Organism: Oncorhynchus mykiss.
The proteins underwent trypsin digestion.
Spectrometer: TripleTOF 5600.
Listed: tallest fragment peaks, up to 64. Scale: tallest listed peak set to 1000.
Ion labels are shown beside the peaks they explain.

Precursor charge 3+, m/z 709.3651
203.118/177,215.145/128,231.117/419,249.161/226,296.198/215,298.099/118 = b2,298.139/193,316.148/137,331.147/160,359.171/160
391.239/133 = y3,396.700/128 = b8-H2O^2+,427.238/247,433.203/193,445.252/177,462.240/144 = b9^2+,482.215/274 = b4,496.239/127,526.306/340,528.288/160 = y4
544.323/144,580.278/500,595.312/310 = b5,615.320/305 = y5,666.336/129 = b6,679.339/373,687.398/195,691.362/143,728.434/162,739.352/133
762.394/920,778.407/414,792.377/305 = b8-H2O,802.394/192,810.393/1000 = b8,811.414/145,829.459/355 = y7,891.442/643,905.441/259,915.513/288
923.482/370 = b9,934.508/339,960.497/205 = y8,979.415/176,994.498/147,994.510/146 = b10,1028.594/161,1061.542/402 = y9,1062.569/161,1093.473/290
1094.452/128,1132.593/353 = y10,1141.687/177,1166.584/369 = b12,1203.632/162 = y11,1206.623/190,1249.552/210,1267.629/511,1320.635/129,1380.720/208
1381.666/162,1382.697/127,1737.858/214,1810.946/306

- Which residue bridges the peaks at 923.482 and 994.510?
  Taking the difference yields 71.028, in agreement with alanine (A), residue mass 71.037.

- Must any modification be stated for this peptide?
  Yes. Reportable: carbamidomethylation on C2.

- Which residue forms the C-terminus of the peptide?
  K, lysine.

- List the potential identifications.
  - HC[Carbamidomethyl]LALASGLAATMTISHMLK (prob. 0.99)

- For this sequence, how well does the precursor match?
  Error in ppm: -5.2 (calculated m/z 709.3688).

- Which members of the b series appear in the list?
  b2, b4, b5, b6, b8, b9, b10 and b12.